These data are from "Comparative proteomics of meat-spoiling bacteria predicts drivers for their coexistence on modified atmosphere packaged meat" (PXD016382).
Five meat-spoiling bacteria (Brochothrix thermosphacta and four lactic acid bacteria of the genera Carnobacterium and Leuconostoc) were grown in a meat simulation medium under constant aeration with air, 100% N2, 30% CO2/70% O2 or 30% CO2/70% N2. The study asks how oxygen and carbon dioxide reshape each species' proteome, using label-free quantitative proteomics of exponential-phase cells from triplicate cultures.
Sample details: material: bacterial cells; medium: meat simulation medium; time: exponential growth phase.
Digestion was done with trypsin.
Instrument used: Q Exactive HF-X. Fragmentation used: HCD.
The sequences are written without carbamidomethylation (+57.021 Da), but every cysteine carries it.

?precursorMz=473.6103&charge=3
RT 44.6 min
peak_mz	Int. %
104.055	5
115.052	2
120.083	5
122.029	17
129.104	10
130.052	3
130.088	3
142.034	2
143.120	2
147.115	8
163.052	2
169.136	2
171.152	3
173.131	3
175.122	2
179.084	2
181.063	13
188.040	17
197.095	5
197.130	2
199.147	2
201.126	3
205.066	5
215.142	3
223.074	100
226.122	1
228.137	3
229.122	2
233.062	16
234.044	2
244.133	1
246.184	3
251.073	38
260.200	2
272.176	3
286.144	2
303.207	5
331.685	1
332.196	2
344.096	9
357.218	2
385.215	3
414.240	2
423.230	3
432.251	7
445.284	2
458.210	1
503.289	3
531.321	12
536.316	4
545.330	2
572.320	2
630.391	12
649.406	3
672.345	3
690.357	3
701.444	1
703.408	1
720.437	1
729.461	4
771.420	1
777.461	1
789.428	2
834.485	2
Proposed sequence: MDKTITVVVEGVK (confidence 99%)
Modifications: none; Chemical formula: C62H111N15O20S; Calculated mass: 1417.7851 Da; Bond coverage: 7 of 12; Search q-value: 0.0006; Source protein: Small ribosomal subunit protein uS17 (rpsQ, A0A1D2KD04); Organism: Brochothrix thermosphacta; Neutral mass: 1417.809 Da; Order not fixed by the main ion series: M1-T6
Fragment ions: 147.115 y1 | 246.184 y2 | 303.207 y3 | 432.251 y4 | 531.321 y5 | 630.391 y6 | 729.461 y7 | 690.357 b6 | 789.428 b7 | 129.104 y1-18 | 130.088 y1-17 | 414.240 y4-18 | 179.084 b3-18^2 | 458.210 b4-18 | 672.345 b6-18 | 771.420 b7-18 | 104.055 M immonium